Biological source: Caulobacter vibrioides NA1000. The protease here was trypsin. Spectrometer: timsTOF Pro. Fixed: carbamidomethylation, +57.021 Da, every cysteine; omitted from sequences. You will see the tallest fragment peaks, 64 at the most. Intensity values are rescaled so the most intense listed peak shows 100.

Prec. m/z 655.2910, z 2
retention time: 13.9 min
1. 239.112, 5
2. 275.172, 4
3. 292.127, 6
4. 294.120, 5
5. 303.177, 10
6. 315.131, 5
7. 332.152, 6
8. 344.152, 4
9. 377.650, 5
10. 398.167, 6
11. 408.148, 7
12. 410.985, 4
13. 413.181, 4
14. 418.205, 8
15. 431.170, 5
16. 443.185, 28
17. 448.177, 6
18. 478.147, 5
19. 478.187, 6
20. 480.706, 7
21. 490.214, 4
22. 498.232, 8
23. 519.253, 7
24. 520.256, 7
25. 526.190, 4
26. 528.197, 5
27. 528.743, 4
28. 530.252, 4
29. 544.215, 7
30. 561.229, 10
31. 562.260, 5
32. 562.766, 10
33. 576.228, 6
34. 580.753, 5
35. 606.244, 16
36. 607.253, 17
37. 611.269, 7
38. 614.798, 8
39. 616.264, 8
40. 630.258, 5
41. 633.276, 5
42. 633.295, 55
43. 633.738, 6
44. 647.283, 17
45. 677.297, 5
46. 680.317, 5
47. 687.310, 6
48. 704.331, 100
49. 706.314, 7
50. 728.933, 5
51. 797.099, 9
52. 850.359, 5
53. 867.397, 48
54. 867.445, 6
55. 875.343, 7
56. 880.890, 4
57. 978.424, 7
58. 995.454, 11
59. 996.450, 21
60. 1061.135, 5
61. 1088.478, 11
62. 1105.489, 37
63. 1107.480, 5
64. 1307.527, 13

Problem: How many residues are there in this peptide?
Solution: Number of residues: 12.

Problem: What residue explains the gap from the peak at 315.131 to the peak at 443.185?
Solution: It works out to 128.054, which fits glutamine (Q) (residue mass 128.059).

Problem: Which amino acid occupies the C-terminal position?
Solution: Arginine, R.

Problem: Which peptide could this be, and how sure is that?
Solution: ADQQYANTDAGR [firm]

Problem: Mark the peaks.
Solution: 303.18 [y(3)] | 418.21 [y(4)] | 519.25 [y(5)] | 633.30 [y(6)] | 704.33 [y(7)] | 867.40 [y(8)] | 995.45 [y(9)] | 498.23 [y(9)^2+] | 562.26 [y(10)^2+] | 315.13 [b(3)] | 443.19 [b(4)] | 606.24 [b(5)] | 677.30 [b(6)] | 616.26 [y(6)-NH3] | 687.31 [y(7)-NH3] | 344.15 [y(7)-NH3^2+] | 850.36 [y(8)-NH3] | 978.42 [y(9)-NH3] | 1105.49 [y(10)-H2O] | 611.27 [y(11)-NH3^2+] | 875.34 [b(8)-NH3] | 292.13 [int. QY]

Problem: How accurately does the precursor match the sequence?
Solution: The calculated m/z comes out at 655.2920, for an error of -1.5 ppm.

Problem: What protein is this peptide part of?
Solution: DUF885 domain-containing protein (CCNA_02093, A0A0H3C9R8), residues 352 to 363.

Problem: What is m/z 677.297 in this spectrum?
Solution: The peak at m/z 677.297 comes from b(6), that is, the first 6 residues (ADQQYA), charge 1+.